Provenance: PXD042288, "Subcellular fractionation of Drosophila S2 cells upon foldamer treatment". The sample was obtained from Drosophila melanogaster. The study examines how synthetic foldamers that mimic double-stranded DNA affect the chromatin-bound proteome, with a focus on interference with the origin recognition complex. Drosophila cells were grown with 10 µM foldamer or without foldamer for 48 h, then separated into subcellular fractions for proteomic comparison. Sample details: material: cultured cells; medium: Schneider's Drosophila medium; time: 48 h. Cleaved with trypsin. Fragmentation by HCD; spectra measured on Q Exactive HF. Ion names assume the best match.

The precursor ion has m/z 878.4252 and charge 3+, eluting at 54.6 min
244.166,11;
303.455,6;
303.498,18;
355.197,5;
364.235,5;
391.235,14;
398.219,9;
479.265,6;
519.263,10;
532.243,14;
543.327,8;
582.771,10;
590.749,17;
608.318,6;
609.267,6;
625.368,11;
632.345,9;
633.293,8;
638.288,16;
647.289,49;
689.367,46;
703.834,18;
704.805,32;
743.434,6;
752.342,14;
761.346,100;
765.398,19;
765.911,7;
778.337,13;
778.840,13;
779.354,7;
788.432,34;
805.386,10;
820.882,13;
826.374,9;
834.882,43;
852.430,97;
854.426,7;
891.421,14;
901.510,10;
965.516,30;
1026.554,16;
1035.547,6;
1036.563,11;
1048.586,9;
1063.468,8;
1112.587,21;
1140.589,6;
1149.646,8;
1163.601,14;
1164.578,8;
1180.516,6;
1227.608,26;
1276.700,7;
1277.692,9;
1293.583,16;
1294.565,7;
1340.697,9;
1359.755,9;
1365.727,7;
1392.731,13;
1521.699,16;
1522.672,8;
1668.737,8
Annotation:
* 244.166 = y2 +PK
* 519.263 = y4 +M[+15.9949]Q
* 632.345 = y5 +L
* 689.367 = y6 +G
* 852.430 = y7 +Y
* 965.516 = y8 +I
* 1112.587 = y9 +F
* 1227.608 = y10 +D
* 1340.697 = y11 +L
* 805.386 = b7
* 1063.468 = b9 +EE
* 532.243 = b9++
* 582.771 = b10++ +T
* 1293.583 = b11 +E
* 647.289 = b11++
* 703.834 = b12++ +L
* 1521.699 = b13 +D
* 761.346 = b13++
* 1668.737 = b14 +F
* 834.882 = b14++
* 891.421 = b15++ +I
* 355.197 = y3-NH3
* 625.368 = y6-CH4SO
* 788.432 = y7-CH4SO
* 1048.586 = y9-CH4SO
* 638.288 = b11-H2O++
* 752.342 = b13-H2O++
* 826.374 = b14-NH3++
Ranked matches: {"LPEGRHDEETELDFIYGLM[+15.9949]QPK": "99%"}
PTMs: oxidation on M19; Matched intensity: 65%; Bond coverage: 12 of 21; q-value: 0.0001; Source protein: Activity-regulated cytoskeleton associated protein 2 (Arc2, Q7JV70); Residues: 144-165; Precursor neutral mass: 2632.254 Da; Residues whose order the peaks leave open: L1-D7, M19-Q20, P21-K22
Likely interfering peptide: LLHDQLGVVNFQPFK, charge 2, m/z 877.98; its peaks: b3 364.235, y3 391.235, b4 479.265, y11 1276.700